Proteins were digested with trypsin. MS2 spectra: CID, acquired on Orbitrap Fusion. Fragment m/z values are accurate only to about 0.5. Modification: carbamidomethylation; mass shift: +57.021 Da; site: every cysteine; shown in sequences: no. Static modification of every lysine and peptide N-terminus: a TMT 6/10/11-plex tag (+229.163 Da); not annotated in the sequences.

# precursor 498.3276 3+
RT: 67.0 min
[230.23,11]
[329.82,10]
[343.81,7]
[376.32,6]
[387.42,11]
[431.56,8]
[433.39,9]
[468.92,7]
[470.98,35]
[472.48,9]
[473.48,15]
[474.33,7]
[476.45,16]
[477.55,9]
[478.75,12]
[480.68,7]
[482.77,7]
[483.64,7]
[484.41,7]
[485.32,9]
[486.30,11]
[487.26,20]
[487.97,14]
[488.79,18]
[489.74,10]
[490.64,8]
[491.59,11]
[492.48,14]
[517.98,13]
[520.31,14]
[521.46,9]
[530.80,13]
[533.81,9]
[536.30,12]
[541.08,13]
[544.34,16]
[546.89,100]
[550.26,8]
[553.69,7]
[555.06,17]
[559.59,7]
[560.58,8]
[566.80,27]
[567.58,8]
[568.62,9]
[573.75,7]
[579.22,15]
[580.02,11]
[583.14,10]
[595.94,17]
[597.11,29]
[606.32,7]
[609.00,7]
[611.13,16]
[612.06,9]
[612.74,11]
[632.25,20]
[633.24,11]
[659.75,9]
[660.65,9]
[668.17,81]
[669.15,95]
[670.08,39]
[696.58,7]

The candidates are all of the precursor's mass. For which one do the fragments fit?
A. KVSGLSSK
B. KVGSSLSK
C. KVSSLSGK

Candidate C.

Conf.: almost certain
Assigned peaks: b2++ (343.81), y1 (376.32), b3++ (387.42), y2 (433.39), b5++ (487.26), precursor-H2O+++ (492.48), y3 (520.31), b6++ (530.80)